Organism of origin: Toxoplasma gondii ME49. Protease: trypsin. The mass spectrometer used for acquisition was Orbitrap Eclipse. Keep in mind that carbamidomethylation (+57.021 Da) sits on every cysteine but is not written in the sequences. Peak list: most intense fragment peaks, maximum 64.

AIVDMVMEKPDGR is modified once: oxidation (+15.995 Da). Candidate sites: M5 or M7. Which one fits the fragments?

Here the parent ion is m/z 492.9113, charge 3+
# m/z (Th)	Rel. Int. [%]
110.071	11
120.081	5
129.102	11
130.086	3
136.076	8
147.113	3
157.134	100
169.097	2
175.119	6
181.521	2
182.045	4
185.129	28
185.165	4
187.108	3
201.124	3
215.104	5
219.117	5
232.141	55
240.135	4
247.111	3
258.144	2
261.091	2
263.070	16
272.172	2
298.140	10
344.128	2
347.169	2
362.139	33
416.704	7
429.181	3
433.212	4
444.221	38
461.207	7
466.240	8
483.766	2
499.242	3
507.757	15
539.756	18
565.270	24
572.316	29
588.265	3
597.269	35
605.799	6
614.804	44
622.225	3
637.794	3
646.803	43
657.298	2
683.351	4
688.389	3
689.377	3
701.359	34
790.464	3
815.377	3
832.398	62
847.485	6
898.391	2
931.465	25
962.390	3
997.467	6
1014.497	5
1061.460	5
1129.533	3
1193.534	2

Site = M5; peptide = AIVDM[Oxidation]VMEKPDGR. ion(s): y8++ at 466.240, y7+ at 832.398 and y8+ at 931.465 | fits: M5 | does not fit: M7.

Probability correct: 99%
Fragment matches:
157.13 a2+
175.12 y1+
185.13 b2+
187.11 int. VD-CO
215.10 int. VD
219.12 int. M[Oxidation]V-CO
232.14 y2+
240.14 int. EK-H2O
247.11 int. M[Oxidation]V
258.14 int. EK
261.09 int. ME
263.07 int. DM[Oxidation]
347.17 y3+
362.14 int. VDM[Oxidation]
416.70 y7++
444.22 y4+
461.21 int. VDM[Oxidation]V
466.24 y8++
507.76 y9-CH4SO++
539.76 y9++
565.27 y10-CH4SO++
572.32 y5+
588.27 y10-H2O++
597.27 y10++
614.80 y11-CH4SO++
637.79 y11-H2O++
646.80 y11++
683.35 y6-H2O+
701.36 y6+
815.38 y7-NH3+
832.40 y7+
931.47 y8+
1129.53 y10-CH4SO+
1193.53 y10+